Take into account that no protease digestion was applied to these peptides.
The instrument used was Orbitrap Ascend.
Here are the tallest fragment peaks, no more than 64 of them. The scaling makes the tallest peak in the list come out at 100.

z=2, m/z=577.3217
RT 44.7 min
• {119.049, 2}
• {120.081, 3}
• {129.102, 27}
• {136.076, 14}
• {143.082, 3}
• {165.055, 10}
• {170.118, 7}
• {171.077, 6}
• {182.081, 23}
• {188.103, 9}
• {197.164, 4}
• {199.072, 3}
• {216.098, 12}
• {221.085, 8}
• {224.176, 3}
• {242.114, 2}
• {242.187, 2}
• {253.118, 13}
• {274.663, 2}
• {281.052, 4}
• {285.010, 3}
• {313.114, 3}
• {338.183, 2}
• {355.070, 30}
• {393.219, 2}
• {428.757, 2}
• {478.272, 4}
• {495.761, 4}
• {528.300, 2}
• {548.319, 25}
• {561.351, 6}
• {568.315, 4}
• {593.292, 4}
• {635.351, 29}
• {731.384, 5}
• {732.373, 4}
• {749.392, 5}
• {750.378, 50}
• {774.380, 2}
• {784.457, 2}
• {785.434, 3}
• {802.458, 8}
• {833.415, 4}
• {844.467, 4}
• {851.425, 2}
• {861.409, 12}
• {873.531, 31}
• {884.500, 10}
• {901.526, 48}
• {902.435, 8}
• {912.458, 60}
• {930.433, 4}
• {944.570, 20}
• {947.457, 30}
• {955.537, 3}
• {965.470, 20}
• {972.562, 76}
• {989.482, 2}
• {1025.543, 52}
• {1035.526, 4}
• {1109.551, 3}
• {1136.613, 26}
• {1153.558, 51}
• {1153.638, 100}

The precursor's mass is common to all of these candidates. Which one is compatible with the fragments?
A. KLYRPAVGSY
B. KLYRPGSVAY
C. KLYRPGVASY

The answer is B.

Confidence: high
Fragment annotation:
182.081  y1 +Y
253.118  y2 +A
593.292  y6
749.392  y7 +R
912.458  y8 +Y
1025.543  y9 +L
242.187  b2 +KL
561.351  b4 +YR
802.458  b7 +PGS
901.526  b8 +V
972.562  b9 +A
731.384  y7-H2O
732.373  y7-NH3
224.176  b2-H2O
785.434  b7-NH3
393.219  b7-NH3++
884.500  b8-NH3
955.537  b9-NH3
478.272  b9-NH3++
873.531  a8
944.570  a9
568.315  precursor-H2O++
1153.638  precursor
242.114  PGS internal
136.076  imm(Y)